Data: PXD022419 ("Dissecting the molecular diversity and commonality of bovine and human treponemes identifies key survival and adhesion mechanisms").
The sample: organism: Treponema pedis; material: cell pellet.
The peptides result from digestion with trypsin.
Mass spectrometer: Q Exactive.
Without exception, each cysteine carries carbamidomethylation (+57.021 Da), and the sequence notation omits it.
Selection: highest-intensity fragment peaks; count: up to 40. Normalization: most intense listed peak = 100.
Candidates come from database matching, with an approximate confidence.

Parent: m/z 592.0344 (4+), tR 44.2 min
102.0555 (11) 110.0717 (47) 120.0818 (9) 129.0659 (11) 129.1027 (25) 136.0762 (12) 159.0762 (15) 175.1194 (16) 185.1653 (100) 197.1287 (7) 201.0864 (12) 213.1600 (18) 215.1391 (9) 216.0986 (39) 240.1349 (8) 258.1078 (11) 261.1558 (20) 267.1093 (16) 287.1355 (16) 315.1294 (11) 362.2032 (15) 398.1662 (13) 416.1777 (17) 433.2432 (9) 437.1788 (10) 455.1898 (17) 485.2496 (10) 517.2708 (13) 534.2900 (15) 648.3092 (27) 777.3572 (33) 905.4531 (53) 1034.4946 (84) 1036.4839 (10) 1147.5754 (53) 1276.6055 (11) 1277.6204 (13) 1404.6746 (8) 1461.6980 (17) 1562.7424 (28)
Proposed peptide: HETSPEDVGGMHAAEGILTATGGK (prob. 90%)
Formula: C98H157N29O37S | Error: +2.9 ppm | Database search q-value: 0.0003 | Protein: Pyruvate, phosphate dikinase (ppdK, S6A7V9) | Position in protein: 446-469 | Neutral mass: 2364.108 Da | Residues the ladder does not order: H1-E2, T3-S4, P5-L18, G22-K24
Peak annotations:
102.0555: immonium E
110.0717: immonium H
129.1027: y1-18
261.1558: y3
267.1093: b2
362.2032: y4
433.2432: y5
437.1788: b4-18
455.1898: b4
534.2900: y6